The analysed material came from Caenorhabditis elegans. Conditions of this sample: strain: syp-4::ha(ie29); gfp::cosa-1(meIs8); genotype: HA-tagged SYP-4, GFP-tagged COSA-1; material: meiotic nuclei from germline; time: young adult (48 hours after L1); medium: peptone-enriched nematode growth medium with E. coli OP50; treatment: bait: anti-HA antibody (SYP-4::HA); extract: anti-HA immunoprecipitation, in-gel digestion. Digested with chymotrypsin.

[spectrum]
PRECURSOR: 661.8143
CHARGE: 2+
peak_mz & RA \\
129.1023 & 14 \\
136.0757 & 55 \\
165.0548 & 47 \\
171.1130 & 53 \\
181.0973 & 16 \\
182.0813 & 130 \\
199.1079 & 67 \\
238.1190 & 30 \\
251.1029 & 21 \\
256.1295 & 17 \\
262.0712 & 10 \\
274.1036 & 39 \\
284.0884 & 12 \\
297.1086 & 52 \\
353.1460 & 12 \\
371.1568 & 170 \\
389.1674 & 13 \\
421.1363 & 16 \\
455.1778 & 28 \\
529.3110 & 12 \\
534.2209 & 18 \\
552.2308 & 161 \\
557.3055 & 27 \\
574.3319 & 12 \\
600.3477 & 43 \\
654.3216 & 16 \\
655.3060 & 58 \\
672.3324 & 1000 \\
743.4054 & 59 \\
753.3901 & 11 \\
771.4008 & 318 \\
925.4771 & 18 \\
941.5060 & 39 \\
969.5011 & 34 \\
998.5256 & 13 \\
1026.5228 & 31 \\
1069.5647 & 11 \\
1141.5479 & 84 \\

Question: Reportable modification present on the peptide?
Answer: No modification to report.

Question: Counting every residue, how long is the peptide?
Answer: The peptide has 12 residues.

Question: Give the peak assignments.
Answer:
  182.0813 y1 +Y
  297.1086 y2 +D
  455.1778 y4 +TG
  552.2308 y5 +P
  557.3055 b5
  672.3324 b6 +D
  771.4008 b7 +V
  969.5011 b9 +PT
  1026.5228 b10 +G
  1141.5479 b11 +D
  534.2209 y5-H2O
  654.3216 b6-H2O
  655.3060 b6-NH3
  753.3901 b7-H2O
  529.3110 a5
  743.4054 a7
  941.5060 a9
  998.5256 a10
  171.1130 int PT-CO
  181.0973 int PT-H2O
  199.1079 int PT
  238.1190 int PTG-H2O
  256.1295 int PTG
  274.1036 int TGD
  371.1568 int PTGD
  136.0757 imm. Y

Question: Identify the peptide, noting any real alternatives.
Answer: RLASEDVPTGDY (confidence 0.99)